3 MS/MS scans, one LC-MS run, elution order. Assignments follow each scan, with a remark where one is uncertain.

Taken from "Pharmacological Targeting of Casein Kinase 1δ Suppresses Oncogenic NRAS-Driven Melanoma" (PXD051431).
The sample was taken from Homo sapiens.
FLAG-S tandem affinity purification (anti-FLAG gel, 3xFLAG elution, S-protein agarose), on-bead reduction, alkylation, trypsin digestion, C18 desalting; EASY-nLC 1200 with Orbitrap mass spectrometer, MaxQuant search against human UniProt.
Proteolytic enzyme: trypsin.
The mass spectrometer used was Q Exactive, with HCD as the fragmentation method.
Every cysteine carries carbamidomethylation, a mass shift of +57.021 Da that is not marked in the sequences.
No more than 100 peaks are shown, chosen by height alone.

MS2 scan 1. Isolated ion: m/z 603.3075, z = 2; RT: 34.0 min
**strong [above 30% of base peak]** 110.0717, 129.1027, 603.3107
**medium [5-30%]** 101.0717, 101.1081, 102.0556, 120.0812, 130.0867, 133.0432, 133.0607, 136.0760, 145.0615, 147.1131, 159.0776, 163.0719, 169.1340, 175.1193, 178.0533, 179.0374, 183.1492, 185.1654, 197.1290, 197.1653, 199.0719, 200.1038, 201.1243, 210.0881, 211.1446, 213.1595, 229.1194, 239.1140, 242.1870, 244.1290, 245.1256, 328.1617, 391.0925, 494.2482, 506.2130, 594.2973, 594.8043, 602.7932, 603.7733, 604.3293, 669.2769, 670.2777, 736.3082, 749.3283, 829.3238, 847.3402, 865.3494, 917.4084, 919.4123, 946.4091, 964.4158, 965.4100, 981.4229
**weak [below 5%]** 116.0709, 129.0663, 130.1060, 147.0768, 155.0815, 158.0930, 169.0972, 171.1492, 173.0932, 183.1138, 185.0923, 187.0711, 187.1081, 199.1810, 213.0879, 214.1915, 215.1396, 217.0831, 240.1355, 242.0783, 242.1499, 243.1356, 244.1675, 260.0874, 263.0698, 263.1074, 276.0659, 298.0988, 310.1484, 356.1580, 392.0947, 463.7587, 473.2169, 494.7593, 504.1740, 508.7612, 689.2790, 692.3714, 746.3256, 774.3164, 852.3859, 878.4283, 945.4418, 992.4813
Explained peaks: 328.1617 [y3 +HTA], 736.3082 [y6 +FTC], 865.3494 [y7 +E], 964.4158 [y8 +V], 242.1870 [b2 +KI], 173.0932 [y2-H2O], 310.1484 [y3-H2O], 847.3402 [y7-H2O], 946.4091 [y8-H2O], 101.1081 [a1], 214.1915 [a2], 594.2973 [parent-H2O++], 102.0556 [immonium E], 110.0717 [immonium H], 120.0812 [immonium F], 133.0432 [immonium C(cam)]
Peptide: KIVEFTCHTA
Chance of being right: 85%
Could also be: other (prob. 15%)

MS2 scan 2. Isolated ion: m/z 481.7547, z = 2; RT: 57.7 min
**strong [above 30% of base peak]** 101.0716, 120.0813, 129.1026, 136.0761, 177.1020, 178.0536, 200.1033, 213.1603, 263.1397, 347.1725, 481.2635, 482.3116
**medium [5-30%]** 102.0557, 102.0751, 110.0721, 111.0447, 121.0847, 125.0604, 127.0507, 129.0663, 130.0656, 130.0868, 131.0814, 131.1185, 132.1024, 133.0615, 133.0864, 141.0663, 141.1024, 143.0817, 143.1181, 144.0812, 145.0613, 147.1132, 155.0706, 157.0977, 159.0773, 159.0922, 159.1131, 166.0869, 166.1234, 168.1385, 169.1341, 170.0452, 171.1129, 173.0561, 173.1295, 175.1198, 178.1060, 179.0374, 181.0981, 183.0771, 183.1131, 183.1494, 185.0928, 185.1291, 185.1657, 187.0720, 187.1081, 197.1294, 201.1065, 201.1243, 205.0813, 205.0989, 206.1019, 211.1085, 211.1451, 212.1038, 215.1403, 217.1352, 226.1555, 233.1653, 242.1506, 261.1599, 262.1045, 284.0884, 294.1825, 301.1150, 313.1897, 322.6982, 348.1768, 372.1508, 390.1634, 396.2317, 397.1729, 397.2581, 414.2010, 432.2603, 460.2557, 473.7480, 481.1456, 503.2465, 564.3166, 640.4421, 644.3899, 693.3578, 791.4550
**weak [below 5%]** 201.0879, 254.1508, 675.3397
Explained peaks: 205.0813 [y2 +DA], 262.1045 [y3 +G], 390.1634 [y4 +Q], 503.2465 [y5 +L], 200.1033 [b2 +AQ], 347.1725 [b3 +F], 460.2557 [b4 +I], 187.0720 [y2-H2O], 372.1508 [y4-H2O], 183.0771 [b2-NH3], 432.2603 [a4], 301.1150 [int(QGD)], 414.2010 [int(LQGD)], 101.0716 [immonium Q], 120.0813 [immonium F], 102.0751 [immonium Q iso1], 121.0847 [immonium F iso1], 201.1065 [b2 iso1], 348.1768 [b3 iso1]
Peptide: AQFILQGDA
Chance of being right: 99%

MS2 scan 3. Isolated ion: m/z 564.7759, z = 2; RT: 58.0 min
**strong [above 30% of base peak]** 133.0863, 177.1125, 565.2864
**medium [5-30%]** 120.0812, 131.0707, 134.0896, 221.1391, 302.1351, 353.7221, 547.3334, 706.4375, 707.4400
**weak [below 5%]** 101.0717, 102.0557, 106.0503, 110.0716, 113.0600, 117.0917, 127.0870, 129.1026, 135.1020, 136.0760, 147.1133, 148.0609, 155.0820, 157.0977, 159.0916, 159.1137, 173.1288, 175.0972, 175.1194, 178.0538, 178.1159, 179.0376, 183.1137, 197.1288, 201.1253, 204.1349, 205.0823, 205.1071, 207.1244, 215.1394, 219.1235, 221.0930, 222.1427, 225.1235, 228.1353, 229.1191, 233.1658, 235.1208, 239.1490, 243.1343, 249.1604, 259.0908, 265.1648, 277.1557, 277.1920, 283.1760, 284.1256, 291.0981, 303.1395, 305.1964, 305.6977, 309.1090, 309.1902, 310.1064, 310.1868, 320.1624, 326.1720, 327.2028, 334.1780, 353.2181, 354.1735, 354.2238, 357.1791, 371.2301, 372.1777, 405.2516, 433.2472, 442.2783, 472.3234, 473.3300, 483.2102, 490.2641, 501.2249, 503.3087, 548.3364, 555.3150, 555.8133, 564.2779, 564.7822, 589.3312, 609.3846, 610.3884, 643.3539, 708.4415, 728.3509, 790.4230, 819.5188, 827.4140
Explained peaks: 148.0609 [y1 +E], 205.0823 [y2 +G], 302.1351 [y3 +P], 243.1343 [b2 +EL], 372.1777 [b3 +E], 501.2249 [b4 +E], 728.3509 [b6 +LN], 827.4140 [b7 +V], 284.1256 [y3-H2O], 225.1235 [b2-H2O], 483.2102 [b4-H2O], 102.0557 [a1], 215.1394 [a2], 303.1395 [y3 iso1]
Peptide: ELEELNVPGE
Chance of being right: 55%
Could also be: other (prob. 45%)